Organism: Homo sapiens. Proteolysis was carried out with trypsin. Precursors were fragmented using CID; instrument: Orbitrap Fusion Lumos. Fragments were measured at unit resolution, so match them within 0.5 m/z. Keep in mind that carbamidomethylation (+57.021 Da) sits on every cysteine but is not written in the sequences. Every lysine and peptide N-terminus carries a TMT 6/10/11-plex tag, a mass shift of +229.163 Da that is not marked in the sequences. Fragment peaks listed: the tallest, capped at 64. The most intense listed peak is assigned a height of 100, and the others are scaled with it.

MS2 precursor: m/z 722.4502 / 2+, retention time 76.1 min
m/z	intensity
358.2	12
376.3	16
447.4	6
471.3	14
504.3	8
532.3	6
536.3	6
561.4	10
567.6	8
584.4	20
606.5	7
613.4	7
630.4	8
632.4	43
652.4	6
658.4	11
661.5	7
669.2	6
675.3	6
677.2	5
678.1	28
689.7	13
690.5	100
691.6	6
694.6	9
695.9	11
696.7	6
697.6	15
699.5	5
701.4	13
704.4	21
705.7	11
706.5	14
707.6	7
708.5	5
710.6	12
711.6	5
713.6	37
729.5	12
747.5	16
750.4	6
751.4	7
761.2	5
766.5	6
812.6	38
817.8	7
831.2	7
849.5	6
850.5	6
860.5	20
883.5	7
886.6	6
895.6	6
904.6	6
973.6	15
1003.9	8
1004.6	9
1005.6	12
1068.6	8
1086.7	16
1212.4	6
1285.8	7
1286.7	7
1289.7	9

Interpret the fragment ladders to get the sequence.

Precursor m/z 722.4502, charge 2+, neutral mass 1442.886 Da.

From a start of water plus a proton (19.018), the y ions read from the C-terminal end:
y1 376.3: +357.3 = K(+229.16)
y2 504.3: +128.0 = Q
y3 561.4: +57.1 = G
y4 632.4: +71.0 = A
y5 747.5: +115.1 = D
y6 860.5: +113.0 = L/I
y7 973.6: +113.1 = L/I
y8 1086.7: +113.1 = L/I
From: last y ion; to: whole peptide (MH+); difference: 357.2 = Q with the terminal +229.16

The b ions, taken from the N-terminus, build up from a proton (1.007):
b1 358.2: +357.2 = Q with the terminal +229.16
b2 471.3: +113.1 = L/I
b3 584.4: +113.1 = L/I
b4 697.6: +113.2 = L/I
b5 812.6: +115.0 = D
b6 883.5: +70.9 = A
b8 1068.6: +185.1 = a gap that fits A + N, or G + Q (order open)
The gap from the last b ion to the whole peptide (MH+, less water) is 357.3, which corresponds to K(+229.16)

Assigned peptide QLIIDAGQK, theoretical mass 1442.886 Da. The mass differences alone cannot distinguish L from I.

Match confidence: high
Explained peaks: 358.2 b1+, 376.3 y1+, 471.3 b2+, 504.3 y2+, 561.4 y3+, 584.4 b3+, 632.4 y4+, 697.6 b4+, 713.6 precursor-H2O++, 729.5 y5-H2O+, 747.5 y5+, 812.6 b5+, 860.5 y6+, 883.5 b6+, 973.6 y7+, 1068.6 b8+, 1086.7 y8+